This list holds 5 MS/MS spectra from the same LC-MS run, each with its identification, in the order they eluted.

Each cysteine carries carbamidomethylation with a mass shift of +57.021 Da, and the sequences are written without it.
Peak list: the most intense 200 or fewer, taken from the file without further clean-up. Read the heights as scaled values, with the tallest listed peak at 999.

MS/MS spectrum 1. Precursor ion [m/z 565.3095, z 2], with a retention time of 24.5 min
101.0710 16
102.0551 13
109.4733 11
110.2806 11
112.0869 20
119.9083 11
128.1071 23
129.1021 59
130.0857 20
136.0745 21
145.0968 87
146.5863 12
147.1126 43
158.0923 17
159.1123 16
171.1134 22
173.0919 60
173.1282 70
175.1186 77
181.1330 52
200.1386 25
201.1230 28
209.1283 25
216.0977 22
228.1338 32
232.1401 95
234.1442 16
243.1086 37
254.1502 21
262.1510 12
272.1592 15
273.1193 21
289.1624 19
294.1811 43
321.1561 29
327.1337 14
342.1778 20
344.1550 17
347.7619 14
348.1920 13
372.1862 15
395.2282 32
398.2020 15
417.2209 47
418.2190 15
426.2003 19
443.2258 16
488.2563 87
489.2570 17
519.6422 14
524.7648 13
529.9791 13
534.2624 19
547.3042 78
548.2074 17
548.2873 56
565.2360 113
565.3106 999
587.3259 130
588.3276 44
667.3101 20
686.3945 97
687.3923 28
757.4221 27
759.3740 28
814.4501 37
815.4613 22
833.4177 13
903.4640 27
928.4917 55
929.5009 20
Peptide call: VTNGAVVAGAGGR with an M+1 precursor, probability 0.99
Explained peaks: 112.0869: imm(R-NH3), 158.0923: y1-NH3, 171.1134: AV internal, 173.1282: a2, 175.1186: y1, 201.1230: b2, 216.0977: TN internal, 228.1338: GAV internal, 232.1401: y2, 243.1086: NGA internal, 273.1193: TNG internal, 289.1624: y3, 342.1778: NGAV internal, 344.1550: TNGA internal, 372.1862: b4, 417.2209: y5, 426.2003: b5-NH3, 443.2258: b5, 488.2563: y6, 489.2570: y6 isotope, 587.3259: y7, 588.3276: y7 isotope, 686.3945: y8, 687.3923: y8 isotope, 757.4221: y9, 814.4501: y10, 928.4917: y11, 929.5009: y11 isotope

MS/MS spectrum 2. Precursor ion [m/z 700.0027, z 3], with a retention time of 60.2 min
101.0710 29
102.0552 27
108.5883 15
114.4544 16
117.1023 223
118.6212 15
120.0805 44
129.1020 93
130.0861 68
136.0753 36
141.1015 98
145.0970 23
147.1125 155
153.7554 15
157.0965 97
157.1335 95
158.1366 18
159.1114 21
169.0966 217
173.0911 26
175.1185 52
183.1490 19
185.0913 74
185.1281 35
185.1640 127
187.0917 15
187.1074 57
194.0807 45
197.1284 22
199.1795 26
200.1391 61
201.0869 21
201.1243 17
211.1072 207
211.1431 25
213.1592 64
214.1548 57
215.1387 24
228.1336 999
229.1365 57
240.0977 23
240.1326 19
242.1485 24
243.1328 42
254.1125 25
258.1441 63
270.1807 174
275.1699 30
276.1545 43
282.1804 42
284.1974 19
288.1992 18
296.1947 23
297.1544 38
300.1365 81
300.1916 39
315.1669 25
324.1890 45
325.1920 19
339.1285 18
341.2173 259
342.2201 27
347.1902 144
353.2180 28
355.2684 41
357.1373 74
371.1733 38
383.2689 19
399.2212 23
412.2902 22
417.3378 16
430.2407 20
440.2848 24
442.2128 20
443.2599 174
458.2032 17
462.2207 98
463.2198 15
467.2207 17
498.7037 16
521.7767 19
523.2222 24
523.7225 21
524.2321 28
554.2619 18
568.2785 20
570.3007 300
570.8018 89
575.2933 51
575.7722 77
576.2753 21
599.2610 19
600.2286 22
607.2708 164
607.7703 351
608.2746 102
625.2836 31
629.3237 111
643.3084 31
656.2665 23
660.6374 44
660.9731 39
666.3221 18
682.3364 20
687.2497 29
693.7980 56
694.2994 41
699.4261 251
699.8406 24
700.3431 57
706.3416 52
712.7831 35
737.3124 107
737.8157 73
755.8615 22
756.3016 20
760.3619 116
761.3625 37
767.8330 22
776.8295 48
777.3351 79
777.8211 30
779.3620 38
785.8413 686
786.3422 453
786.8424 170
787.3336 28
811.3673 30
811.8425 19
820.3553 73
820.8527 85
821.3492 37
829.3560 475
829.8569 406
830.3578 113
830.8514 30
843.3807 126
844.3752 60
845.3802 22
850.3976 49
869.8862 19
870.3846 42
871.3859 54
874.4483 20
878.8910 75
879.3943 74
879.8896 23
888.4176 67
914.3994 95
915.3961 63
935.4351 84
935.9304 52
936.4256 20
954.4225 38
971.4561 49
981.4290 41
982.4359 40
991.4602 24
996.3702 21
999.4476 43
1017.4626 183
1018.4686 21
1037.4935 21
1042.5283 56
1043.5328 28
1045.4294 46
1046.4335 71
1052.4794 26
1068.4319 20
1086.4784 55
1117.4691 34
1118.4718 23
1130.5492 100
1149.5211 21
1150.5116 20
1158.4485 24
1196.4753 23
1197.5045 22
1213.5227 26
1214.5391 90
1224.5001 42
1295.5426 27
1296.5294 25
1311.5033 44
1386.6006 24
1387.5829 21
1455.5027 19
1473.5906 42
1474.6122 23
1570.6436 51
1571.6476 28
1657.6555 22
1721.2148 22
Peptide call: VQIVSPSGDQDQHMLDAEK with an M+1 precursor, probability 0.99
Explained peaks: 101.0710: imm(Q), 102.0552: imm(E), 129.1020: y1-H2O, 130.0861: y1-NH3, 147.1125: y1, 157.0965: SP-CO internal, 159.1114: VS-CO internal, 169.0966: VS-H2O internal, 173.0911: AE-CO internal, 185.0913: SP internal, 185.1640: IV-CO internal, 187.1074: VS internal, 200.1391: a2, 201.0869: AE internal, 211.1072: b2-NH3, 213.1592: IV internal, 214.1548: QI-CO internal, 228.1336: b2, 229.1365: b2 isotope, 242.1485: QI internal, 258.1441: y2-H2O, 276.1545: y2, 282.1804: IVS-H2O internal, 300.1916: IVS internal, 324.1890: b3-NH3, 325.1920: b3-NH3 isotope, 341.2173: b3, 342.2201: b3 isotope, 347.1902: y3, 357.1373: PSGD internal, 412.2902: a4, 440.2848: b4, 462.2207: y4, 463.2198: y4 isotope, 575.2933: y5, 599.2610: y10-NH3++, 607.7703: y10++, 608.2746: y10++ isotope, 693.7980: y12++, 694.2994: y12++ isotope, 706.3416: y6, 737.3124: y13++, 737.8157: y13++ isotope, 776.8295: y14-H2O++, 777.3351: y14-NH3++, 785.8413: y14++, 786.3422: y14++ isotope, 786.8424: y14++ 2nd isotope, 820.3553: y15-H2O++, 820.8527: y15-NH3++, 821.3492: y15-NH3++ isotope, 829.3560: y15++, 829.8569: y15++ isotope, 830.3578: y15++ 2nd isotope, 869.8862: y16-H2O++, 870.3846: y16-NH3++, 878.8910: y16++, 879.3943: y16++ isotope, 879.8896: y16++ 2nd isotope, 935.4351: y17++, 935.9304: y17++ isotope, 936.4256: y17++ 2nd isotope, 954.4225: y8-NH3, 971.4561: y8, 999.4476: y18++, 1086.4784: y9, 1197.5045: y10-NH3, 1214.5391: y10, 1386.6006: y12

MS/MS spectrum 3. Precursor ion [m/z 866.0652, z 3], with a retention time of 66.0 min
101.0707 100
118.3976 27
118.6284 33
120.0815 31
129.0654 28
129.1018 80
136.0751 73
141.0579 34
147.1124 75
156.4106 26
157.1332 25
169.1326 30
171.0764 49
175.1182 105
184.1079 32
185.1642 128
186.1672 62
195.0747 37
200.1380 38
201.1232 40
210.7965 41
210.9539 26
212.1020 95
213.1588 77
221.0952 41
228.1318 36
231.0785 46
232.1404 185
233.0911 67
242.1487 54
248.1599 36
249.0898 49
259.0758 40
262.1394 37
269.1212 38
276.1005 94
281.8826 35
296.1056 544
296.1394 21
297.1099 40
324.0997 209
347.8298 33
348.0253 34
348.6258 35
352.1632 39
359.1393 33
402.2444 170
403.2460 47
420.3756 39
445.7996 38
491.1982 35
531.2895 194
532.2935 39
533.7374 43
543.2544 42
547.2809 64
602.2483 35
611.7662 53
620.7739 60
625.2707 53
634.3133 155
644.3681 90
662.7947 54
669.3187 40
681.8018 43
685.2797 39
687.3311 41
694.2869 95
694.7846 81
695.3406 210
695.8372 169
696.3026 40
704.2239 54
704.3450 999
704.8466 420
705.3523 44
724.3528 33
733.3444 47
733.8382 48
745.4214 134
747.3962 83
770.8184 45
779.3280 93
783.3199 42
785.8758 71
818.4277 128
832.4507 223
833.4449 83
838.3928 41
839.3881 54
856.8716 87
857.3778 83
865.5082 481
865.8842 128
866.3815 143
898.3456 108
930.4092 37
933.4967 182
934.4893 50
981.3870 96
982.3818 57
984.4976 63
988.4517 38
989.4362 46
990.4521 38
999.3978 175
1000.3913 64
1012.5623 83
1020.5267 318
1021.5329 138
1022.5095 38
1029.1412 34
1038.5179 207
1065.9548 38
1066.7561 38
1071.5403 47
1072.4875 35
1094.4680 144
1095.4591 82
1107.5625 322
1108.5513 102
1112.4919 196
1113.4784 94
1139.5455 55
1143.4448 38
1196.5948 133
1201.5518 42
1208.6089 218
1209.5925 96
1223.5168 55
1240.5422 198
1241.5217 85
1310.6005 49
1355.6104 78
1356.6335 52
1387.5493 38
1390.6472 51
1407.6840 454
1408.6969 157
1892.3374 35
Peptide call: ADSVDHASDTIQM[Oxidation]TSSTSTIEGLGR with an M+1 precursor, probability 0.99
Explained peaks: 101.0707: imm(Q), 175.1182: y1, 228.1318: GLG internal, 232.1404: y2, 352.1632: VDH internal, 402.2444: y4, 403.2460: y4 isotope, 491.1982: b10-H2O++, 531.2895: y5, 532.2935: y5 isotope, 611.7662: b12-H2O++, 620.7739: b12++, 644.3681: y6, 669.3187: y13-H2O++, 685.2797: b13-H2O++, 694.2869: b13++, 694.7846: b13++ isotope, 696.3026: b7, 733.3444: y14-H2O++, 733.8382: y14-NH3++, 745.4214: y7, 779.3280: b15-H2O++, 783.3199: b8, 832.4507: y8, 898.3456: b9, 933.4967: y9, 981.3870: b10-H2O, 982.3818: b10-H2O isotope, 999.3978: b10, 1020.5267: y10, 1021.5329: y10 isotope, 1094.4680: b11-H2O, 1107.5625: y11, 1112.4919: b11, 1208.6089: y12, 1223.5168: b12-NH3, 1240.5422: b12

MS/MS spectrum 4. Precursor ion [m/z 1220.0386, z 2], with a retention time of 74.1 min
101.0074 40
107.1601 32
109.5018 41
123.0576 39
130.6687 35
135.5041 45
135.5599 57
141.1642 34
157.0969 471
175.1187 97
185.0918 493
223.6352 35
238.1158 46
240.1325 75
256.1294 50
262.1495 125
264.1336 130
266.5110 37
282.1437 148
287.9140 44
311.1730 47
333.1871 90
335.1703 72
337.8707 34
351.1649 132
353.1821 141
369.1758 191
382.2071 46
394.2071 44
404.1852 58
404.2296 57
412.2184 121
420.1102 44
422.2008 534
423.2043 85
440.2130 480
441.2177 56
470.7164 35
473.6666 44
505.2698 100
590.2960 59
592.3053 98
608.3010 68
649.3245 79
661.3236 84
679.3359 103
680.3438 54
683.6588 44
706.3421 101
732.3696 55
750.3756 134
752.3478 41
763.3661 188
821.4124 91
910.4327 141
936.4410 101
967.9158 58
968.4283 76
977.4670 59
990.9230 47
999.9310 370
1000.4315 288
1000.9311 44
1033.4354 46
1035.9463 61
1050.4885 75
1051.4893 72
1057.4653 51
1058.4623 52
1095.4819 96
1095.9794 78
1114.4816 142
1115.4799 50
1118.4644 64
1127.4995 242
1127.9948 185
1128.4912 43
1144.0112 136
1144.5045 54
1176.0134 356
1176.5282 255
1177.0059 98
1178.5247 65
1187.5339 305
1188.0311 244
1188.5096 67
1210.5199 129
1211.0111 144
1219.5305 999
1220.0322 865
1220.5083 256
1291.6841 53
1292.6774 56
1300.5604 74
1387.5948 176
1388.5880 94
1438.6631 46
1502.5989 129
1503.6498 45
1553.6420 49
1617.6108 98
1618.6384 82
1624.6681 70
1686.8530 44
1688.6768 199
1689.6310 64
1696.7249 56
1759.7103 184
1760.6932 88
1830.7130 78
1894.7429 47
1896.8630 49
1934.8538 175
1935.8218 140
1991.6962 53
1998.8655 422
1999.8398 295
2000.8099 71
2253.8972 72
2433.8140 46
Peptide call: SPPSAPAAAADDSWGM[Oxidation]FGGGSTAASR with an M+1 precursor, probability 0.99
Explained peaks: 157.0969: a2, 175.1187: y1, 185.0918: b2, 238.1158: PSA-H2O internal, 240.1325: APA internal, 256.1294: PSA internal, 262.1495: y2, 264.1336: b3-H2O, 282.1437: b3, 311.1730: APAA internal, 333.1871: y3, 351.1649: b4-H2O, 353.1821: PPSA internal, 369.1758: b4, 382.2071: PAAAA internal, 404.2296: y4, 412.2184: a5, 422.2008: b5-H2O, 423.2043: b5-H2O isotope, 440.2130: b5, 441.2177: b5 isotope, 505.2698: y5, 590.2960: b7-H2O, 592.3053: y6, 608.3010: b7, 649.3245: y7, 661.3236: b8-H2O, 679.3359: b8, 680.3438: b8 isotope, 706.3421: y8, 732.3696: b9-H2O, 750.3756: b9, 763.3661: y9, 821.4124: b10, 910.4327: y10, 936.4410: b11, 990.9230: y21-H2O++, 999.9310: y21++, 1000.4315: y21++ isotope, 1000.9311: y21++ 2nd isotope, 1050.4885: y12-CH4SO, 1051.4893: y12-CH4SO isotope, 1057.4653: y11, 1058.4623: y11 isotope, 1114.4816: y12, 1115.4799: y12 isotope, 1127.4995: y24++, 1127.9948: y24++ isotope, 1128.4912: y24++ 2nd isotope, 1144.0112: y25-CH4SO++, 1144.5045: y25-CH4SO++ isotope, 1176.0134: y25++, 1187.5339: precursor-CH4SO++, 1188.0311: precursor-CH4SO++ isotope, 1210.5199: precursor-H2O++, 1211.0111: precursor-H2O++ isotope, 1219.5305: precursor++, 1220.0322: precursor++ isotope, 1300.5604: y13, 1387.5948: y14, 1388.5880: y14 isotope, 1688.6768: y17, 1759.7103: y18, 1934.8538: y21-CH4SO, 1998.8655: y21

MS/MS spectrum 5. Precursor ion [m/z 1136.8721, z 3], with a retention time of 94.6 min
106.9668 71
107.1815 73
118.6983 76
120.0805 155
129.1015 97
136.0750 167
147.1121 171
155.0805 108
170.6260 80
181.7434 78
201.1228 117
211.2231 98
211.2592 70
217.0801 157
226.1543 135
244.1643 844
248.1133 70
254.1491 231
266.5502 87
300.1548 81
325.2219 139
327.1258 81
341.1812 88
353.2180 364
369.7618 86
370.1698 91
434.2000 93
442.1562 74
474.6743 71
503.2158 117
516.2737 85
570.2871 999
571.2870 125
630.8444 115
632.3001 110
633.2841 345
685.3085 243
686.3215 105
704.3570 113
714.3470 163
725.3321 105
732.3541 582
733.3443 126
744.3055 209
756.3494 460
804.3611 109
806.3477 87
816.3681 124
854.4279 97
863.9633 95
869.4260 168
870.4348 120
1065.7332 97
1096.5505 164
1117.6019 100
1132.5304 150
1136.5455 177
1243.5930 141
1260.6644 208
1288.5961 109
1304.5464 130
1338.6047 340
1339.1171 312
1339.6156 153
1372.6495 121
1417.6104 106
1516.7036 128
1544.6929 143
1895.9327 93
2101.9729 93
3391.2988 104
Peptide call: SEYPGVVPGSQTASDFLQGDEFNLIADPNDPK with an M+1 precursor, probability 0.90
Explained peaks: 120.0805: imm(F), 129.1015: y1-H2O, 136.0750: imm(Y), 147.1121: y1, 155.0805: PG internal, 217.0801: b2, 226.1543: y2-H2O, 244.1643: y2, 254.1491: PGV internal, 300.1548: IAD internal, 327.1258: DPN internal, 341.1812: y3-H2O, 353.2180: PGVV internal, 370.1698: y7-NH3++, 442.1562: DPND internal, 570.2871: y5, 571.2870: y5 isotope, 633.2841: b6, 685.3085: y6, 704.3570: a7, 714.3470: b7-H2O, 732.3541: b7, 756.3494: y7, 869.4260: y8, 870.4348: y8 isotope, 1096.5505: y10, 1338.6047: y25++, 1339.1171: y25++ isotope, 1339.6156: y25++ 2nd isotope, 1372.6495: y12, 1544.6929: y14

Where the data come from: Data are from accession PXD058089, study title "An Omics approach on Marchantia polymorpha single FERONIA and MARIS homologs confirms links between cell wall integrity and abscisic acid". Species: Marchantia polymorpha. Experimental condition: run type: fraction series; material: thallus with rhizoids; pooled conditions: Tak-1, Tak-2, Mpfer-1, Mpmri-1; extract: strong cation exchange fractionation; fraction: SCX fraction 5. enzyme=trypsin. Fragmentation: HCD; instrument: Q Exactive Plus.